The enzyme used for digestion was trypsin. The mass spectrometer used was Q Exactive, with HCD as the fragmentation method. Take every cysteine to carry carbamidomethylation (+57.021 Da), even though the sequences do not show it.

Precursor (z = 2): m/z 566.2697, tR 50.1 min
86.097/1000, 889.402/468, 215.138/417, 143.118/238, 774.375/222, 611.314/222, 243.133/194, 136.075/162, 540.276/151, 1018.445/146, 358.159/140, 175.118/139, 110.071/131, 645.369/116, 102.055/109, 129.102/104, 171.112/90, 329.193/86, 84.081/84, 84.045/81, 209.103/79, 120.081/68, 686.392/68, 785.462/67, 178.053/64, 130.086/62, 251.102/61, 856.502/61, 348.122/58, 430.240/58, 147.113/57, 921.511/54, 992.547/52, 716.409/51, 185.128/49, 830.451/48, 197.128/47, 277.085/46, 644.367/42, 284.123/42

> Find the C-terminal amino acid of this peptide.
Residue: arginine (R).

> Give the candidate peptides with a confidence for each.
LEDYATTYR (prob. 99%)

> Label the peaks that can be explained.
84.045 Imm-E-H2O; 86.097 Imm-L/I; 102.055 Imm-E; 136.075 Imm-Y; 175.118 y1; 215.138 a2; 243.133 b2; 358.159 b3; 540.276 y4; 611.314 y5; 774.375 y6; 889.402 y7; 1018.445 y8

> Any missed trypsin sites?
No site was missed.

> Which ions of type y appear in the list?
y1, y4, y5, y6, y7 and y8.

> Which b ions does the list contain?
b2 and b3.